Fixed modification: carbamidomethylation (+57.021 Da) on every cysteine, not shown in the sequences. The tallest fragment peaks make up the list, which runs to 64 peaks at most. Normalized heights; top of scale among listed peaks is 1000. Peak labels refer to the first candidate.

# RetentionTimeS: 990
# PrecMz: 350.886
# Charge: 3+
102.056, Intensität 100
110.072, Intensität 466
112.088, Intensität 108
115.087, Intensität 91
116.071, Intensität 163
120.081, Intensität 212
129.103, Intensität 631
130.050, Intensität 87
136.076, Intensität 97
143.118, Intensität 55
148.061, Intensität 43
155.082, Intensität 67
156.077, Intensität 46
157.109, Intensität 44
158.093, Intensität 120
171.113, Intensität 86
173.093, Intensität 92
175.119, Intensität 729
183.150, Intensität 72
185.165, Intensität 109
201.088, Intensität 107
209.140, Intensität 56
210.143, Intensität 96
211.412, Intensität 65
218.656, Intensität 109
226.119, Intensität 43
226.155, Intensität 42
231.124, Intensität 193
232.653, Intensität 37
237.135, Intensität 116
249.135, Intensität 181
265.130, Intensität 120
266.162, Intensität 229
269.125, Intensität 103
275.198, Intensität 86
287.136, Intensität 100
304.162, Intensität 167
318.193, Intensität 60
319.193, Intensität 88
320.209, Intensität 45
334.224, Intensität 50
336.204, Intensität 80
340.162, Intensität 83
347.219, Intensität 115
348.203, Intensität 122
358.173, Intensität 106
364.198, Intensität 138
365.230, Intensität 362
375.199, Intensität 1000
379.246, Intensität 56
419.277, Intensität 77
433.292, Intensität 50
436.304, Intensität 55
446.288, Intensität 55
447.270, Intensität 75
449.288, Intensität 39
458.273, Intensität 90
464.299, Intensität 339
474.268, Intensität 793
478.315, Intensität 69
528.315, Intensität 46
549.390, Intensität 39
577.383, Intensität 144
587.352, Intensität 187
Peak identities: 175.12 y1, 304.16 y2, 375.20 y3, 474.27 y4, 587.35 y5, 266.16 b2, 365.23 b3, 464.30 b4, 232.65 b4^2, 577.38 b5, 157.11 y1-H2O, 158.09 y1-NH3, 287.14 y2-NH3, 358.17 y3-NH3, 249.14 b2-NH3, 347.22 b3-H2O, 348.20 b3-NH3, 446.29 b4-H2O, 447.27 b4-NH3, 436.30 a4, 549.39 a5, 143.12 internal VA-CO, 171.11 internal VA, 173.09 internal AE-CO, 201.09 internal AE, 209.14 internal HV-CO, 237.14 internal HV, 336.20 internal HVV, 449.29 internal HVVI, 102.06 Imm-E, 110.07 Imm-H, 112.09 Imm-R-NH3
Peptide call: KHVVIVAER 99%
Modifications: none
Chemical formula: C47H83N15O12
Intensity explained: 65%
Bond coverage: 7 of 8
Neutral mass: 1049.636 Da
Specificity: one end was not made by the enzyme

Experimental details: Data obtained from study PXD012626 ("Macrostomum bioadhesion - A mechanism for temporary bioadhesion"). Organism: Macrostomum lignano. Experimental condition: strain: DV1; material: tail tissue; extract: deglycosylated. The protease here was Lys-N. Acquired on Q Exactive with HCD.